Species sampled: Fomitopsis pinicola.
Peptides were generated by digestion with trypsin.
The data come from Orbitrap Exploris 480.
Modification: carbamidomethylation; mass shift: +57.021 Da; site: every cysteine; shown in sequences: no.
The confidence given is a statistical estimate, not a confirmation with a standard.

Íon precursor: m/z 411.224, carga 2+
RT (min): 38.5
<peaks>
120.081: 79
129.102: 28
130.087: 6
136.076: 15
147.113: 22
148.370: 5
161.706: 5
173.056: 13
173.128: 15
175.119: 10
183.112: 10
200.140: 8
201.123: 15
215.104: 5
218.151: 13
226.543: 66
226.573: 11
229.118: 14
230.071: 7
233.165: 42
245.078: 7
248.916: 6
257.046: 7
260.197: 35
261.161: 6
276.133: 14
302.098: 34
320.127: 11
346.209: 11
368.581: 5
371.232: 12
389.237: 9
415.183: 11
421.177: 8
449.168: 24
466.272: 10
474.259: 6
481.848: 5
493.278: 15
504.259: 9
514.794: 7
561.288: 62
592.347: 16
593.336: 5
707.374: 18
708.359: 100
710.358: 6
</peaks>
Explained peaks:
ion	m/z
imm F	120.08
y1-H2O	129.10
y1-NH3	130.09
y1	147.11
internal GD	173.06
a2	233.17
internal DE	245.08
y2	260.20
b2	261.16
internal GDE	302.10
internal FGD	320.13
y3-H2O	371.23
y3	389.24
internal GDEI	415.18
internal FGDE	449.17
y4	504.26
y5	561.29
y6	708.36
Ranked matches:
#1 IFGDEIK (0.98)
PTMs: none
Formula: C38H60N8O12
Monoisotopic mass: 820.4331 Da
Intensity explained: 60%
Bond coverage: 6 of 6
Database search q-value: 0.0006
Order taken from the database: none
Another precursor seems to contribute: LDVFQAK, 2+, precursor 410.73. Ions: y2 218.15, b2 229.12, y3 346.21, y4 493.28, y5 592.35, y6 707.37